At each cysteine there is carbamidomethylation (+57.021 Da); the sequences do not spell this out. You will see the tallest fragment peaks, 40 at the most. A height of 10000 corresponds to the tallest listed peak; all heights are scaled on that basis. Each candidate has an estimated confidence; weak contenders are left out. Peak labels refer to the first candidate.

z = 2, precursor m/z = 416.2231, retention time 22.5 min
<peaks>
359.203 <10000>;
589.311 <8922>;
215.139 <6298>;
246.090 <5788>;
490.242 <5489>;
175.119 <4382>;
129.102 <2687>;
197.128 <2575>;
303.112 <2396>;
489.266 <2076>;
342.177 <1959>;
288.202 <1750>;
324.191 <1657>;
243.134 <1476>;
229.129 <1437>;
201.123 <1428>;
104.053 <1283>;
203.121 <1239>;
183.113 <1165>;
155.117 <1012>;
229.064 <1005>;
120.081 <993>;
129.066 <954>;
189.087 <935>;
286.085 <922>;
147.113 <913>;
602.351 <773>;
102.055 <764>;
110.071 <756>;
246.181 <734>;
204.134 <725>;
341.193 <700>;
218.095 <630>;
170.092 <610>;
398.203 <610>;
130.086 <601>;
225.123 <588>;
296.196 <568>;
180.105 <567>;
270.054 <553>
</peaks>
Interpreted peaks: 359.203 [y3], 589.311 [y5], 215.139 [a2], 490.242 [y4], 175.119 [y1], 342.177 [y3-NH3], 324.191 [b3-H2O], 243.134 [b2], 104.053 [immonium M], 102.055 [a1], 341.193 [y3-H2O], 225.123 [b2-H2O]
Top candidate: EIVMPSR (confidence 0.98)
Molecular formula: C35H62N10O11S; Precursor error: -0.5 ppm; Intensity explained: 54%; Bonds covered: 4 of 6; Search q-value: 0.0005; From protein: Myocardial zonula adherens protein (MYZAP, P0CAP1); Neutral mass: 830.432 Da

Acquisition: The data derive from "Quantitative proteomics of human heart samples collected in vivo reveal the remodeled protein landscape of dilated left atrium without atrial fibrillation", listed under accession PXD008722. Sample species: Homo sapiens. Conditions of this sample: material: right atrium biopsy; clinical group: mitral valve regurgitation; fraction: 11. Digest: trypsin. Which instrument and fragmentation? Q Exactive and HCD.